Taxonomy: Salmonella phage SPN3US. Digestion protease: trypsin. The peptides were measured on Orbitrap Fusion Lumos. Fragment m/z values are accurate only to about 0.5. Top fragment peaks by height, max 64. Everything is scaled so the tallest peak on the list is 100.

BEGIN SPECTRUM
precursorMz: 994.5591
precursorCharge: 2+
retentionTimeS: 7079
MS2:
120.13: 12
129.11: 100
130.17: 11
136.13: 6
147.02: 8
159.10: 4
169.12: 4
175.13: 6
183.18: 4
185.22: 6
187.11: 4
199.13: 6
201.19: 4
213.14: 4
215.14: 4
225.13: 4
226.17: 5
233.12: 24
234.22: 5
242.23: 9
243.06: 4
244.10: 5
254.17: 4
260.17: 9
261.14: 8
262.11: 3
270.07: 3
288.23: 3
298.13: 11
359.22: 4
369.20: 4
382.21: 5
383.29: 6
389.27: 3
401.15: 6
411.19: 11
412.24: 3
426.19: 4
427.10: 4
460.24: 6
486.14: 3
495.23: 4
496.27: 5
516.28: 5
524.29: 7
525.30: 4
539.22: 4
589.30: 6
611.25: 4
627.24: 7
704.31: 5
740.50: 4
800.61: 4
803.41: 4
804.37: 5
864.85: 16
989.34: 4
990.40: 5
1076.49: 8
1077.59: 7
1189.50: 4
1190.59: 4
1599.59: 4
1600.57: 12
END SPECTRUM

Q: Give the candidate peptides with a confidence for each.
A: FIKPAELLSWVDETVLK (confidence 0.99)

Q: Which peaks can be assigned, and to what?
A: {"129.11": "y1-H2O", "147.02": "y1", "159.10": "imm(W)", "233.12": "a2", "242.23": "y2-H2O", "244.10": "b2-NH3", "260.17": "y2", "261.14": "b2", "359.22": "y3", "389.27": "b3", "460.24": "y4", "495.23": "y8^2", "589.30": "y5", "704.31": "y6", "803.41": "y7", "864.85": "b15^2 or y15^2", "1076.49": "y9", "1077.59": "y9+i", "1189.50": "y10"}

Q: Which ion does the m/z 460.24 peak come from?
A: What appears at m/z 460.24 is y4, namely the last 4 residues (TVLK), charge 1+.